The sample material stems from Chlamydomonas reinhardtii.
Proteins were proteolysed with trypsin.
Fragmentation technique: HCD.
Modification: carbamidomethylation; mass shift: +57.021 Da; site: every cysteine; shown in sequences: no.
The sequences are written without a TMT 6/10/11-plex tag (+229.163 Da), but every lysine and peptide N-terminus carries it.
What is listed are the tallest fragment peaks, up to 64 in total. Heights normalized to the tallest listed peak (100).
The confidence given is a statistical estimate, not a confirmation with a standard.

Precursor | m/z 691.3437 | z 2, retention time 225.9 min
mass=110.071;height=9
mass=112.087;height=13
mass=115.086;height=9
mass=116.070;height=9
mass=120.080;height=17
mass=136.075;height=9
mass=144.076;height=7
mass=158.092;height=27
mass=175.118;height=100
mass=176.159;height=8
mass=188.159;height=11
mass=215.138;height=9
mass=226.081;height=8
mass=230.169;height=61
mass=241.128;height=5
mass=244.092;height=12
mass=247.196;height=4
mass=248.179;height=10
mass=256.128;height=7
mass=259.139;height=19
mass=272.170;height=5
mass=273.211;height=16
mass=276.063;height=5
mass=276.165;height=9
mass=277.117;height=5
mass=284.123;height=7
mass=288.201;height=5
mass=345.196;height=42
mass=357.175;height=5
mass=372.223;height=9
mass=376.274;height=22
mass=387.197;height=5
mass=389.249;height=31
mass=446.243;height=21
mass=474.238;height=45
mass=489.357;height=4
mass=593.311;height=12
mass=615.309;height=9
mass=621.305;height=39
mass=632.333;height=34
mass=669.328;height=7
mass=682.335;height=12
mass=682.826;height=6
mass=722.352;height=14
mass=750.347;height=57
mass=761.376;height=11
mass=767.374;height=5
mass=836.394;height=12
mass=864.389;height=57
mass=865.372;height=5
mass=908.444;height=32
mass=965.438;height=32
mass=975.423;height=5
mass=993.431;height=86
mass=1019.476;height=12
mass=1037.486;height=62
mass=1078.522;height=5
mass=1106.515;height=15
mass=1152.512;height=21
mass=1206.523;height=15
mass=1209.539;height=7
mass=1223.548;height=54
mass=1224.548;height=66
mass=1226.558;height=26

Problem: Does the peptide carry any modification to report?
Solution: No, none to report.

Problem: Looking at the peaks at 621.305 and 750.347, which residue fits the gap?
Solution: Gap of 129.042 observed, consistent with residue mass 129.043 for glutamate (E).

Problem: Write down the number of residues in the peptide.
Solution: The peptide is 9 residues long.

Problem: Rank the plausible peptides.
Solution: DEFENELTR - 99%

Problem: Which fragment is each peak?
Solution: {"y1": 175.118, "b6": 993.431, "y8": 1037.486, "whole tag": 230.169, "b5": 864.389, "b4": 750.347, "b2": 474.238, "b1": 345.196, "b3": 621.305, "y5": 632.333, "a6": 965.438, "y7": 908.444, "y3": 389.249, "y1-17": 158.092, "a2": 446.243, "y2-17": 259.139, "immonium F": 120.080, "b7": 1106.515, "a4": 722.352, "immonium R-17": 112.087, "prec-18^2+": 682.335, "EN internal": 244.092, "y8-18": 1019.476, "a3": 593.311, "a5": 836.394, "y6": 761.376, "y5-17": 615.309, "y2": 276.165, "y3-17": 372.223, "LT internal": 215.138, "EN-18 internal": 226.081, "prec-17^2+": 682.826, "EF internal": 277.117, "b6-18": 975.423, "NEL internal": 357.175, "a7": 1078.522}

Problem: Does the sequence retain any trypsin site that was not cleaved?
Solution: Missed cleavages: none.

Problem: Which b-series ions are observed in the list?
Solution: b1, b2, b3, b4, b5, b6 and b7.

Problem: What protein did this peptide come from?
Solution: VHS domain-containing protein (CHLRE_13g585100v5, A0A2K3D0P9), residues 236 to 244.